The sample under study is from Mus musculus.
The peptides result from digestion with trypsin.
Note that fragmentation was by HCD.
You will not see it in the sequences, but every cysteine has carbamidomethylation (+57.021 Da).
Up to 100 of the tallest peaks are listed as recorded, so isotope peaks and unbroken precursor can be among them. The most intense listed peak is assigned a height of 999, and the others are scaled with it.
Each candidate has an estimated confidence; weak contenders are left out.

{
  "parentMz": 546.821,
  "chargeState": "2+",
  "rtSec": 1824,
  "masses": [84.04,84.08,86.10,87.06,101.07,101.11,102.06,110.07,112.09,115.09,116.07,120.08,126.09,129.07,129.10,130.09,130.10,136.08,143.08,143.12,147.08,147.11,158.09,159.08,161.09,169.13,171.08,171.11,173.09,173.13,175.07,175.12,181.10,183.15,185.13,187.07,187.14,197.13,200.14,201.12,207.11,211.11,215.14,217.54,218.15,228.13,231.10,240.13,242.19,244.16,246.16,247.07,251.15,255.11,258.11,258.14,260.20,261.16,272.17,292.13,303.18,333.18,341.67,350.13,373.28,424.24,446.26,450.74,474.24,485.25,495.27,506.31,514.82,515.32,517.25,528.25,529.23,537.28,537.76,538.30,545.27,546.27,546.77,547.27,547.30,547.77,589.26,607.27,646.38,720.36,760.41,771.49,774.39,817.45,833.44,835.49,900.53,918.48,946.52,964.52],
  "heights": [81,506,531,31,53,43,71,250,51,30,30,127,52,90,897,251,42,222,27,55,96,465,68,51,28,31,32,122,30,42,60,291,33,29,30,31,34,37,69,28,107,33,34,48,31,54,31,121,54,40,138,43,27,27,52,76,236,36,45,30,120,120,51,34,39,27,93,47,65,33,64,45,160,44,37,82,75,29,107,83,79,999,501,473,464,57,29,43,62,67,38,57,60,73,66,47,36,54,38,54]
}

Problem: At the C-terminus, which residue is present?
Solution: K, lysine.

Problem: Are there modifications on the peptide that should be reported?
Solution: Yes. What should be reported: oxidation on M4.

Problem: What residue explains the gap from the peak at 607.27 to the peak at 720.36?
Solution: Here the gap is 113.09, a match for leucine or isoleucine (L/I) with its residue mass of 113.08.

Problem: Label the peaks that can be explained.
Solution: 84.04: immonium E-H2O, 84.08: immonium K-NH3, 86.10: immonium L/I, 101.11: a1+, 102.06: immonium E, 129.10: y1-H2O+, 130.09: y1-NH3+, 130.10: y1-H2O+ iso1, 147.11: y1+, 240.13: b2-H2O+, 242.19: y2-H2O+, 258.14: b2+, 260.20: y2+, 350.13: int(TM[Oxidation]T), 373.28: y3+, 538.30: p-NH3++, 589.26: b5-H2O+, 607.27: b5+, 720.36: b6+, 771.49: y7-CH4SO+, 833.44: b7+, 835.49: y7+, 900.53: y8-CH4SO+, 946.52: b8+, 964.52: y8+

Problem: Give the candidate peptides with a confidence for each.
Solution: KETM[Oxidation]TLILK - very strong

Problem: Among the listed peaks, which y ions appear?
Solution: y1, y2, y3, y7 and y8.

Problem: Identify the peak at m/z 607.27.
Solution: The ion observed at m/z 607.27 is b5+. It represents the first 5 residues (KETMT), charge 1+.